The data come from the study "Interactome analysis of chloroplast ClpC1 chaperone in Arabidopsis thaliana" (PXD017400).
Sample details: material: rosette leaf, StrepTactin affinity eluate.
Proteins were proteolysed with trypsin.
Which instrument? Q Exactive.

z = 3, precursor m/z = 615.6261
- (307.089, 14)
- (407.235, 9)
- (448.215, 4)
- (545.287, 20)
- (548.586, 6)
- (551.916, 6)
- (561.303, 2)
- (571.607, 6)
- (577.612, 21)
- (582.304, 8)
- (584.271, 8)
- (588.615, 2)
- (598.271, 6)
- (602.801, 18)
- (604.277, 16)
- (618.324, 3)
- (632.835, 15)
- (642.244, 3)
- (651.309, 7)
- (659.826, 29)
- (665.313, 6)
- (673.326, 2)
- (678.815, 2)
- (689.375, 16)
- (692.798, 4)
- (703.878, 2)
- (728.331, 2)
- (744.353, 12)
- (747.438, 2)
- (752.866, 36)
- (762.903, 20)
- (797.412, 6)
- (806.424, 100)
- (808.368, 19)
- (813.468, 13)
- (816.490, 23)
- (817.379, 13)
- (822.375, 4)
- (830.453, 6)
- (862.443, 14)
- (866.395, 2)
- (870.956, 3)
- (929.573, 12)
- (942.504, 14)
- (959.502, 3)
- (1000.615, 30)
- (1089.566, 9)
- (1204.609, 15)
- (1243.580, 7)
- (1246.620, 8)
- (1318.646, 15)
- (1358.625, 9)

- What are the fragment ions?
  813.468 y6, 407.235 y6 2+, 942.504 y7, 1089.566 y8, 545.287 y8 2+, 1204.609 y9, 602.801 y9 2+, 1318.646 y10, 659.826 y10 2+, 752.866 y11 2+, 817.379 y12 2+, 577.612 y13 3+, 651.309 y10-NH3 2+, 744.353 y11-NH3 2+, 808.368 y12-H2O 2+

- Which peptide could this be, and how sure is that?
  - NPEWNDFEYRFISK, 99%